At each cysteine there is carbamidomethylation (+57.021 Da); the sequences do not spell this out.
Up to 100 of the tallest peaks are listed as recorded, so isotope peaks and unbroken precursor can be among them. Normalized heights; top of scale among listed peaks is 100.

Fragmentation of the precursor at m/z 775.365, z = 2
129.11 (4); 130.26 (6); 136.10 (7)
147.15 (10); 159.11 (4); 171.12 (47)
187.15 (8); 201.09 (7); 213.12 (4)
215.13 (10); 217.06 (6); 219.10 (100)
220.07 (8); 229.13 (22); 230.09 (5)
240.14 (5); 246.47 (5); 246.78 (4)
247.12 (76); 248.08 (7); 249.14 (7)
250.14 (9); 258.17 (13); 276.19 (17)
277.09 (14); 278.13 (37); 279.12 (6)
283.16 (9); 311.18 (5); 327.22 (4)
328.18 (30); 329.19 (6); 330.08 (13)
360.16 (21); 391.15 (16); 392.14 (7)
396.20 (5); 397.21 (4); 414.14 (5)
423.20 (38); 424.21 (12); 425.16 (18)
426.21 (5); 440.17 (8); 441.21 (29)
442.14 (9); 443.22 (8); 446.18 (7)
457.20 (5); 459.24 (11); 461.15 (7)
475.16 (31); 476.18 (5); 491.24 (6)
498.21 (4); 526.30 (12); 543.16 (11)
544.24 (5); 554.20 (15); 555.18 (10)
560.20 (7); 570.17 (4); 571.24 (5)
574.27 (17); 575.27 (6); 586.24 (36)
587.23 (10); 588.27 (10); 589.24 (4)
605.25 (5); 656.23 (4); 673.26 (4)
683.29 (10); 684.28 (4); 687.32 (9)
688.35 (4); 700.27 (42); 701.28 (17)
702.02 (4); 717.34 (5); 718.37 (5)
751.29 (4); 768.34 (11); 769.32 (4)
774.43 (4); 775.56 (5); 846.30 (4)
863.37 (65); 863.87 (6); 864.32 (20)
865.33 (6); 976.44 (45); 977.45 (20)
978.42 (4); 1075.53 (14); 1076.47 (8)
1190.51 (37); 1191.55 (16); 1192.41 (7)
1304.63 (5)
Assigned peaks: 147.15 = y1 +K | 276.19 = y2 +E | 423.20 = y3 +F | 586.24 = y4 +Y | 700.27 = y5 +N | 863.37 = y6 +Y | 976.44 = y7 +L | 1075.53 = y8 +V | 1190.51 = y9 +D | 247.12 = b2 +DM | 360.16 = b3 +I | 475.16 = b4 +D | 574.27 = b5 +V | 687.32 = b6 +L | 129.11 = y1-18 | 258.17 = y2-18 | 683.29 = y5-17 | 846.30 = y6-17 | 229.13 = b2-18 | 457.20 = b4-18 | 219.10 = a2 | 136.10 = imm Y | 424.21 = y3 M+1 | 476.18 = b4 M+1 | 575.27 = b5 M+1 | 587.23 = y4 M+1 | 684.28 = y5-17 M+1 | 688.35 = b6 M+1 | 701.28 = y5 M+1 | 977.45 = y7 M+1 | 1076.47 = y8 M+1 | 1191.55 = y9 M+1
Proposed sequence: DMIDVLYNYFEK
Confidence: confident, 99%
Other contenders: nothing close
Modifications: none | Elemental formula: C72H104N14O22S | Bonds covered: 10 of 11 | From protein: Dihydropteroate synthase (Tery_0697, Q118E2) | Position in protein: 181-192 | Species: Trichodesmium erythraeum

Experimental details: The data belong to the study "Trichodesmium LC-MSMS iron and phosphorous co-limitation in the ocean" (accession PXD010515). Sample source (organism): Trichodesmium erythraeum IMS101. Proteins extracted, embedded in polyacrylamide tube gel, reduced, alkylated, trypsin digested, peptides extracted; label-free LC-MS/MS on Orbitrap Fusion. Proteolysis was carried out with trypsin. MS used: Orbitrap Fusion. Fragment m/z values are accurate only to about 0.5.